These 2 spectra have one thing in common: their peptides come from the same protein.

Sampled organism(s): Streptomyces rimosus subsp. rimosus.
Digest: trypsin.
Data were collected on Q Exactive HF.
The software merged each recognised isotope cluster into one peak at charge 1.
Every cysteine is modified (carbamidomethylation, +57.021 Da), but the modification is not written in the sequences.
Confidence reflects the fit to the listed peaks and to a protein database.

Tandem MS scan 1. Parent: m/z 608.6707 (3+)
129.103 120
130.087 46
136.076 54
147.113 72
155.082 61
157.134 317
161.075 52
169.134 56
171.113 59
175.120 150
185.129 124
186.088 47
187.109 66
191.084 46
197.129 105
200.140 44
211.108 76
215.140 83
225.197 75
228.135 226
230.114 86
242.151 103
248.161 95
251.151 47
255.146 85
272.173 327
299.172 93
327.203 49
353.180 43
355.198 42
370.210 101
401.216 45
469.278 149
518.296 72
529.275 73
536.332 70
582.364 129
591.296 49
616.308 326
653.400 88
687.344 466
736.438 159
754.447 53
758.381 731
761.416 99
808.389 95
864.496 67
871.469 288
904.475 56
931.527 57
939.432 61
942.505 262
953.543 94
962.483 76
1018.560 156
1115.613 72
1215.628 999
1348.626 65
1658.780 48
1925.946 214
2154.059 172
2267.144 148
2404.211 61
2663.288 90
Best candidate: VQAAVIATQALAASQEPR (prob. 99%)
Ion assignments: {"y7": 758.381, "y6": 687.344, "y2": 272.173, "y5": 616.308, "int. IA-CO": 157.134, "y8": 871.469, "y9": 942.505, "b2": 228.135, "b8-H2O": 736.438, "y1": 175.120, "b5": 469.278, "b6": 582.364, "int. IA": 185.129, "int. AAV": 242.151, "b4": 370.210, "b10": 953.543, "b3": 299.172, "b7": 653.400, "int. TQ": 230.114, "y2-NH3": 255.146, "b2-NH3": 211.108, "y4": 529.275, "b9-H2O": 864.496, "int. AV": 171.113, "b8": 754.447, "int. ALAA": 327.203, "y3": 401.216, "a2": 200.140, "b4-NH3": 353.180}

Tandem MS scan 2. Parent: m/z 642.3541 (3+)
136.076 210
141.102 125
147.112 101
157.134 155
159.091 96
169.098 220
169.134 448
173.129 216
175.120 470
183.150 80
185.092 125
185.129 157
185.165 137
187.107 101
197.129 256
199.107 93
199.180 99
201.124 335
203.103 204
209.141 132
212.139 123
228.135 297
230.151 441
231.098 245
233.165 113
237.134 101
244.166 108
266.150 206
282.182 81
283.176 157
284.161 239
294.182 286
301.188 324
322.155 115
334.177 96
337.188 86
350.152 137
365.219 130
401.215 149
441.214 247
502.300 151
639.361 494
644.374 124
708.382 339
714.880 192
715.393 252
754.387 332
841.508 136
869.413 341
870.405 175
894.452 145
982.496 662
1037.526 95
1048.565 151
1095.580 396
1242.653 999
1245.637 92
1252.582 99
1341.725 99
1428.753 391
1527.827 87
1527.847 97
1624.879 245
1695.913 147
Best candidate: TKAPVSVFLLDDHEVVR (prob. 99%)
Ion assignments: {"y10": 1242.653, "y8": 982.496, "y5": 639.361, "y1": 175.120, "int. PV-CO": 169.134, "b2": 230.151, "y9": 1095.580, "y12": 1428.753, "y7": 869.413, "y6": 754.387, "b3": 301.188, "int. PV": 197.129, "y14": 1624.879, "b3-NH3": 284.161, "int. AP": 169.098, "y12 2+": 714.880, "b3-H2O": 283.176, "y4": 502.300, "y15": 1695.913, "int. AP-CO": 141.102, "b2-H2O": 212.139, "int. VS": 187.107, "y11": 1341.725, "int. SVF": 334.177, "y13": 1527.827}

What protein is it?
Transcriptional regulatory protein DevR (DosR) (devR6, A0ABY3ZCD7).

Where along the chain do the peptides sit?
TKAPVSVFLLDDHEVVR (10-26), VQAAVIATQALAASQEPR (213-230).

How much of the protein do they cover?
35 of 244 residues, which is 14%.